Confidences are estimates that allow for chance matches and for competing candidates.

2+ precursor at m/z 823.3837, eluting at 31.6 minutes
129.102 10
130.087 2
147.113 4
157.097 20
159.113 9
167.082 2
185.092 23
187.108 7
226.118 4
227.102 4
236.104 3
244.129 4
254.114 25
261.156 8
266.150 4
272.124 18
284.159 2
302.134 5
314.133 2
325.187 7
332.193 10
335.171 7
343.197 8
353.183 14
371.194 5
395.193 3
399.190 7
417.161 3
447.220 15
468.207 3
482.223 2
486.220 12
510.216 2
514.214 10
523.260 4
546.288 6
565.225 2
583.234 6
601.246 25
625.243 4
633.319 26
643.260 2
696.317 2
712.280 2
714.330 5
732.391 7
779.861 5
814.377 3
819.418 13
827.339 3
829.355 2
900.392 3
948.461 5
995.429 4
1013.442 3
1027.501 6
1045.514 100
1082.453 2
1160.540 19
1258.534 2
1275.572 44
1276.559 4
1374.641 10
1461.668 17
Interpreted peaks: 147.11 [y1 +K]; 261.16 [y2 +N]; 332.19 [y3 +A]; 447.22 [y4 +D]; 546.29 [y5 +V]; 633.32 [y6 +S]; 732.39 [y7 +V]; 819.42 [y8 +S]; 948.46 [y9 +E]; 1045.51 [y10 +P]; 523.26 [y10²⁺]; 1160.54 [y11 +D]; 1275.57 [y12 +D]; 1374.64 [y13 +V]; 1461.67 [y14 +S]; 779.86 [y15²⁺ +P]; 185.09 [b2 +SP]; 272.12 [b3 +S]; 371.19 [b4 +V]; 486.22 [b5 +D]; 601.25 [b6 +D]; 827.34 [b8 +PE]; 1013.44 [b10 +SV]; 129.10 [y1-H2O]; 130.09 [y1-NH3]; 1027.50 [y10-H2O]; 1258.53 [y12-NH3]; 167.08 [b2-H2O]; 254.11 [b3-H2O]; 353.18 [b4-H2O]; 468.21 [b5-H2O]; 583.23 [b6-H2O]; 995.43 [b10-H2O]; 1082.45 [b11-H2O]; 157.10 [a2]; 244.13 [a3]; 343.20 [a4]; 814.38 [precursor-H2O²⁺]; 159.11 [int(SV-CO)]; 187.11 [int(SV)]; 227.10 [int(PE)]; 266.15 [int(PSV-H2O)]; 284.16 [int(PSV)]; 302.13 [int(SVD)]; 314.13 [int(PES)]; 399.19 [int(PSVD)]; 417.16 [int(SVDD)]; 514.21 [int(PSVDD)]
Top candidate: SPSVDDPESVSVDANK [99%]
Elemental formula: C67H108N18O30
Theoretical neutral mass: 1644.7479 Da
Precursor mass error: +3.0 ppm
Matched intensity: 91%
Bond coverage: 15 of 15
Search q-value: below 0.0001
Source protein: Histidine acid phosphatase (SMACR_02350, A0A8S8ZYU4)
Residues: 170-185
Taxon: Sordaria macrospora
Measured neutral mass: 1644.753 Da
Order not fixed by the main ion series: none

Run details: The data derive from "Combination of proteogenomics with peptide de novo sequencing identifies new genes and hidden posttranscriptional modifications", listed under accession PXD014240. Species sampled: Sordaria macrospora. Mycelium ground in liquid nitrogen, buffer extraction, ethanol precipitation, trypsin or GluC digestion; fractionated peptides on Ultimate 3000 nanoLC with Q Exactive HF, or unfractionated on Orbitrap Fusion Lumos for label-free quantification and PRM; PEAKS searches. Conditions of this sample: strain: R19027 (wild type); genotype: wild type; genome: PRJNA391581; material: mycelium; time: 7 days; medium: BMM liquid medium; method: trypsin digestion, pH 8. Proteolysis was carried out with trypsin.